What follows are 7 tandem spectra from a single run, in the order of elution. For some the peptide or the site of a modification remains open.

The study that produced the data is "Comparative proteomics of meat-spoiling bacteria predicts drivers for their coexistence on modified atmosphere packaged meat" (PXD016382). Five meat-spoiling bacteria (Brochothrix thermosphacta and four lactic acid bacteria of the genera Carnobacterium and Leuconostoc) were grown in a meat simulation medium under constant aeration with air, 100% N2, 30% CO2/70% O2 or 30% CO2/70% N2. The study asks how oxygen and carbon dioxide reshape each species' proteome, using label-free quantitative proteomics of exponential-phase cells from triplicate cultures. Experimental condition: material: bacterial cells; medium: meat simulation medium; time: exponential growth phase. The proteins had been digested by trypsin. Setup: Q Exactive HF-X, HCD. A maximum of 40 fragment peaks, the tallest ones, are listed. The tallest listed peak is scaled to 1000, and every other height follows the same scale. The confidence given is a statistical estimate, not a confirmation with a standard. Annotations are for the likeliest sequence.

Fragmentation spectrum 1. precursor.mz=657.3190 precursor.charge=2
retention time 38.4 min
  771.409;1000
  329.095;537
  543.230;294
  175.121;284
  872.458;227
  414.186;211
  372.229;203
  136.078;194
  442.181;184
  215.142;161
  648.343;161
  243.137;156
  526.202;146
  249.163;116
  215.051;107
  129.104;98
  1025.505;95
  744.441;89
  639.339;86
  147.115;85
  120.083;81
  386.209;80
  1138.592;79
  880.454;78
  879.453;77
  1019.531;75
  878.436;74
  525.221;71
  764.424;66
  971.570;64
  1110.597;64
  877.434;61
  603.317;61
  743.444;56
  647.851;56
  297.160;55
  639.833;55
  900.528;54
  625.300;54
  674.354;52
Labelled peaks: 147.115 [y1], 603.317 [y5], 674.354 [y6], 771.409 [y7], 386.209 [y7++], 872.458 [y8], 215.051 [b2], 329.095 [b3], 442.181 [b4], 543.230 [b5], 129.104 [y1-H2O], 525.221 [b5-H2O], 526.202 [b5-NH3], 414.186 [a4], 215.142 [LT internal], 297.160 [PAQ internal], 625.300 [PAQQAE internal]
Call: C[Pyro-carbamidomethyl]ANLTPAQQAEK
Chance of being right: 75%
Not ruled out: nothing close
Observed mass: 1312.623 Da

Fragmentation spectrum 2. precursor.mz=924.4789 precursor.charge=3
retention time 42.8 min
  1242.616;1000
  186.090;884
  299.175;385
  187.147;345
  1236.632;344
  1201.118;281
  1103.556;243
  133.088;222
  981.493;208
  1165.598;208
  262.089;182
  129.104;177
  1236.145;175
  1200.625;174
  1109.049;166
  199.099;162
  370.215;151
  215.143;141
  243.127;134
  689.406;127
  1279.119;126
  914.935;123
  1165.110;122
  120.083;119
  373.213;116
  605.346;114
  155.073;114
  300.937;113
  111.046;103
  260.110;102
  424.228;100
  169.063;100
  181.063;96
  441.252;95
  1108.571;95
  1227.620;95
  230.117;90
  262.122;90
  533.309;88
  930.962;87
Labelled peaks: 533.309 [y5], 689.406 [y7], 1103.556 [y11], 930.962 [y18++], 1109.049 [y21++], 1165.598 [y22++], 1201.118 [y23++], 1236.632 [y24++], 186.090 [b2], 299.175 [b3], 370.215 [b4], 441.252 [b5], 129.104 [y1-H2O], 1227.620 [y24-H2O++], 169.063 [b2-NH3], 424.228 [b5-NH3], 230.117 [GAT internal]
Call: ANIAALN[Deamidated]QIHYDGATIGNNEGVGNSKK at M+1
Chance of being right: 70%
Not ruled out: ANIAALNQ[Deamidated]IHYDGATIGNNEGVGNSKK at M+1, 20%
Observed mass: 2770.415 Da (M+1 peak)

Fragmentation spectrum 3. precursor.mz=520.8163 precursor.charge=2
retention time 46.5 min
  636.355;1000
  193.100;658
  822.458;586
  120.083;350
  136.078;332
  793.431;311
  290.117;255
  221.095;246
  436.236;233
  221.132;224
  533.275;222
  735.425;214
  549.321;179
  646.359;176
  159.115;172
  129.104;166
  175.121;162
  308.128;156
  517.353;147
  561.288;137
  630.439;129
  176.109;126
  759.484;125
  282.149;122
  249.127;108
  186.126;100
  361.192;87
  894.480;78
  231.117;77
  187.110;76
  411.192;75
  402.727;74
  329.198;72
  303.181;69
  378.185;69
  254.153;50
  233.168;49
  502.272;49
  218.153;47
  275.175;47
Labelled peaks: 175.121 [y1], 517.353 [y4], 630.439 [y5], 759.484 [y6], 282.149 [b3], 411.192 [b4], 254.153 [a3]
Call: AN[Ammonia-loss]LEITLKR
Chance of being right: 40%
Not ruled out: nothing close
Observed mass: 1039.618 Da

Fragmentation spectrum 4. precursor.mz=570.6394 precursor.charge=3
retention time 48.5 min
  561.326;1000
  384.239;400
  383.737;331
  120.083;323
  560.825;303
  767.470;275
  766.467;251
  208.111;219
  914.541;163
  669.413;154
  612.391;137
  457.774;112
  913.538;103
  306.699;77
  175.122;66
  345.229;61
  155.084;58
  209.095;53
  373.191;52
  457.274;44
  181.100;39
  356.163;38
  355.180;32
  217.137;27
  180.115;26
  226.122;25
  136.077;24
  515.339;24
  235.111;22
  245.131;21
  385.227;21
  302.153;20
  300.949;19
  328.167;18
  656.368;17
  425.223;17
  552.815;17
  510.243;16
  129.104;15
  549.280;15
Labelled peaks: 549.280 [y4], 656.368 [b6], 136.077 [imm. Y]
Call: KLVEGEVEYLC[Carbamidomethyl]ELK at M+1
Chance of being right: 25%
Not ruled out: KLVEGEVEYIC[Carbamidomethyl]ELK at M+1, 25%
Leucine and isoleucine cannot be told apart here.
Observed mass: 1708.896 Da (M+1 peak)

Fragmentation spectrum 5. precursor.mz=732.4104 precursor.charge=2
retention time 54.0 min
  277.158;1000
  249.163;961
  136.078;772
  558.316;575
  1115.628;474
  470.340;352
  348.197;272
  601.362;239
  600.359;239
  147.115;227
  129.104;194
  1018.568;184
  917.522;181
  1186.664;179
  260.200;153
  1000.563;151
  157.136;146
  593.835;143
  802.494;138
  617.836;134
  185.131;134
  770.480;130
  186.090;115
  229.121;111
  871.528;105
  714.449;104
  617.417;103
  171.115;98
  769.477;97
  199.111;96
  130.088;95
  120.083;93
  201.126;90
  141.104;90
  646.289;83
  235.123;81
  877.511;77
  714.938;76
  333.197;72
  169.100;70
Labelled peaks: 147.115 [y1], 260.200 [y2], 470.340 [y4], 617.417 [y5], 802.494 [y7], 917.522 [y8], 1018.568 [y9], 1115.628 [y10], 558.316 [y10++], 1186.664 [y11], 593.835 [y11++], 277.158 [b2], 348.197 [b3], 129.104 [y1-H2O], 130.088 [y1-NH3], 1000.563 [y9-H2O], 249.163 [a2], 141.104 [AP-CO internal], 157.136 [LA-CO internal], 169.100 [AP internal], 171.115 [PT-CO internal], 185.131 [LA internal], 186.090 [GQ internal], 199.111 [PT internal], 646.289 [PTDGQF internal], 120.083 [imm. F], 136.078 [imm. Y]
Call: YLAPTDGQFPILK at M+1
Chance of being right: 99%
Not ruled out: nothing close
Calculated monoisotopic mass: 1461.7868 Da
Matched intensity: 82%
Bond coverage: 9 of 12
Protein: DNA helicase RecQ (recQ, A0AAW8R9C3)
Organism: Carnobacterium divergens
Observed mass: 1462.806 Da (M+1 peak)
Order not shown by the fragments: Y1-L2, G7-Q8, P10-I11

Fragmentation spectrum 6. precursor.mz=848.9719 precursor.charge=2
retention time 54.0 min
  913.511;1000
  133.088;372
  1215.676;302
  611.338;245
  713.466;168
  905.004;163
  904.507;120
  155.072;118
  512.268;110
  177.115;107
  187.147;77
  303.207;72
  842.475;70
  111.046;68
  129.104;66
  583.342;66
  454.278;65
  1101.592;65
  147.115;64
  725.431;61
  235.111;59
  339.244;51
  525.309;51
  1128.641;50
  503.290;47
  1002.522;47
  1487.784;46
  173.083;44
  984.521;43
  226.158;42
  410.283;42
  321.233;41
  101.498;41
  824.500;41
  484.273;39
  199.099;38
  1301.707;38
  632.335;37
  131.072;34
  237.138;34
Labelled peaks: 147.115 [y1], 713.466 [y7], 1128.641 [y11], 1215.676 [y12], 187.147 [a2]
Call: TLN[Ammonia-loss]GLSSDNVPVGTVLK
Chance of being right: 35%
Not ruled out: nothing close
Observed mass: 1695.929 Da

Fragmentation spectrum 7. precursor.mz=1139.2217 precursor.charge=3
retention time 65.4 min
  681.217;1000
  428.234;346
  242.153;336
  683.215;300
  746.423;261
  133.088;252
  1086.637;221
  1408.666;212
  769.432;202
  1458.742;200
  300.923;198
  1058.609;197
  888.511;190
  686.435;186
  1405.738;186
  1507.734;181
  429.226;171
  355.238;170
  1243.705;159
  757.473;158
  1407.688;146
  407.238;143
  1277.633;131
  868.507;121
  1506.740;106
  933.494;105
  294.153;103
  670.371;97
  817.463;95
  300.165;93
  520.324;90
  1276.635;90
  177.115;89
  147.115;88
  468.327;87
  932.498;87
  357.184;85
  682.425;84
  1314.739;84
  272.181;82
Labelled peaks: 147.115 [y1], 686.435 [y7], 757.473 [y8], 888.511 [y9], 1243.705 [y13], 1314.739 [y14]
Call: TVENLFTAGQMN[Deamidated]GTSGYEEAAGQGLMAGINAALK
Chance of being right: 50%
Not ruled out: nothing close
Observed mass: 3414.643 Da